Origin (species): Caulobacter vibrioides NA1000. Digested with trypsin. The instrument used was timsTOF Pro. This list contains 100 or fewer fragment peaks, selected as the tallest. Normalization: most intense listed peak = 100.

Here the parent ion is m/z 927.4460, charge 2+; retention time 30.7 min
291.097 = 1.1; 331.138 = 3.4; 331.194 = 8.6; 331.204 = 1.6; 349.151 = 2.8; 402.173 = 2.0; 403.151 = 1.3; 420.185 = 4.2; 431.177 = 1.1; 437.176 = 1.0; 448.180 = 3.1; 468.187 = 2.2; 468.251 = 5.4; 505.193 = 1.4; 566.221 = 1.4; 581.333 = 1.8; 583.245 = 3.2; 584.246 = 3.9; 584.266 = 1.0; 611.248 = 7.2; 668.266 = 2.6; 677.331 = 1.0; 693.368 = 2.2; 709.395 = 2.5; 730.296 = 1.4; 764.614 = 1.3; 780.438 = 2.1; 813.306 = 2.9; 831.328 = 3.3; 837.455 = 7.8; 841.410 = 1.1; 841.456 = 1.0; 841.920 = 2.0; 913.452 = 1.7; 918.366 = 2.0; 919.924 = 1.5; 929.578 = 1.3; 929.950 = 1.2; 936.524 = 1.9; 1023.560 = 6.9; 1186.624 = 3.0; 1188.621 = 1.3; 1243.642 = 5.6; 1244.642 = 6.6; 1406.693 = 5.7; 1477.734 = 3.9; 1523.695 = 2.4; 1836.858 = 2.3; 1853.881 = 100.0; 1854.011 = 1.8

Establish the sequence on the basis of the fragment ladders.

The 2+ precursor ion, m/z 927.4460, has neutral mass 1852.877 Da.

Start at 19.018 (water plus a proton) and follow the y series from the C-terminus:
y ion 331.194: +312.176 = an unassigned stretch
y ion 468.251: +137.057 = H
y ion 581.333: +113.082 = L/I
y ion 709.395: +128.062 = Q
y ion 780.438: +71.043 = A
y ion 837.455: +57.017 = G
y ion 936.524: +99.069 = V
y ion 1023.560: +87.036 = S
y ion 1186.624: +163.064 = Y
y ion 1243.642: +57.018 = G
y ion 1406.693: +163.051 = Y
y ion 1477.734: +71.041 = A
What is left from the last y ion to MH+: 376.15 = an unassigned stretch

Take a proton (1.007) as the start and read the b series from the N-terminus:
b ion 448.180: +447.173 = an unassigned stretch
b ion 611.248: +163.068 = Y
b ion 668.266: +57.018 = G
b ion 831.328: +163.062 = Y
b ion 918.366: +87.038 = S
b ion 1523.695: +605.329 = an unassigned stretch
Spacing between the final b ion and MH+ minus water: 312.18 = an unassigned stretch

Sequence with mass gaps: [376.15 Da]AYGYSVGAQLH[312.176 Da]. L = Leu or Ile.

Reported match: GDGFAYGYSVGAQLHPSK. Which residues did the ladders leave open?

Gap 376.15 -> GDGF (376.138)
Gap 312.176 -> PSK (312.180)
The peptide's calculated mass is 1852.874 Da.

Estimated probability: 0.99
Peak labels: y3 (331.19); a5 (420.19); b5 (448.18); y4 (468.25); y5 (581.33); a6 (583.25); b6 (611.25); b7 (668.27); y6 (709.40); y7 (780.44); b8-H2O (813.31); b8 (831.33); y8 (837.46); y16++ (841.41); y16++ iso1 (841.92); b9 (918.37); y9 (936.52); y10 (1023.56); y11 (1186.62); y12 (1243.64); y12 iso1 (1244.64); y13 (1406.69); y14 (1477.73); b15 (1523.70); parent (1853.88)